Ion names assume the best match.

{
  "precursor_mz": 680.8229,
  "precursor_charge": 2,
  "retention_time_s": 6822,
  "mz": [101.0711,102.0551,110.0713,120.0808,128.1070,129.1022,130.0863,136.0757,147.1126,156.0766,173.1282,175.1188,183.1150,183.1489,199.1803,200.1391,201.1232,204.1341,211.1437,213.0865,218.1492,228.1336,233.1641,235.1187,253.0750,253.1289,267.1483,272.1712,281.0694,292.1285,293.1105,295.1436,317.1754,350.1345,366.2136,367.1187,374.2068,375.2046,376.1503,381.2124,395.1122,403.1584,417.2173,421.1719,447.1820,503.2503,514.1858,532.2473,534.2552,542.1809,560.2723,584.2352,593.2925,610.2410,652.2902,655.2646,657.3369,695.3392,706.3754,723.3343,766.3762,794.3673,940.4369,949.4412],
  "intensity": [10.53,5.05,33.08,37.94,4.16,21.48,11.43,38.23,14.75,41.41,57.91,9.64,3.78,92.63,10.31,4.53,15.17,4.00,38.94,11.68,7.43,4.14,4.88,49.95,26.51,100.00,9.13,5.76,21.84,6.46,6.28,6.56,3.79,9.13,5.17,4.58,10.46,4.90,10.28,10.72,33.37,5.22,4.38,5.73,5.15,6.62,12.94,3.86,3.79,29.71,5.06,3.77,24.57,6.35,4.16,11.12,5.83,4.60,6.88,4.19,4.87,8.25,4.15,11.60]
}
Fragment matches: 147.11 is y1 +K, 218.15 is y2 +A, 381.21 is y3 +Y, 593.29 is y5 +PD, 706.38 is y6 +L, 281.07 is b2 +C(pyrocam)H, 395.11 is b3 +N, 542.18 is b4 +F, 655.26 is b5 +L, 129.10 is y1-H2O, 130.09 is y1-NH3, 200.14 is y2-H2O, 201.12 is y2-NH3, 253.08 is a2, 367.12 is a3, 514.19 is a4, 350.13 is int DYA, 375.20 is int NFL, 376.15 is int PDY, 110.07 is imm H, 120.08 is imm F, 136.08 is imm Y
Proposed peptide: C(pyrocam)HNFLLPDYAK, 0.75
Measured neutral mass: 1359.631 Da

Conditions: Material from Schistosoma mansoni was analysed. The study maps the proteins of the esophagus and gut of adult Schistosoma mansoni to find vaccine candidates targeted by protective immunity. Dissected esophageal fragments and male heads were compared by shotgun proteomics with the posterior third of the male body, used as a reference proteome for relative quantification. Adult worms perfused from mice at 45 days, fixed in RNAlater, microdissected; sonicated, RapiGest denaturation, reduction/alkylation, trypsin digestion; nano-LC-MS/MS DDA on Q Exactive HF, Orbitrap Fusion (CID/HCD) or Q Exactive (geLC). Protein digestion was performed with trypsin.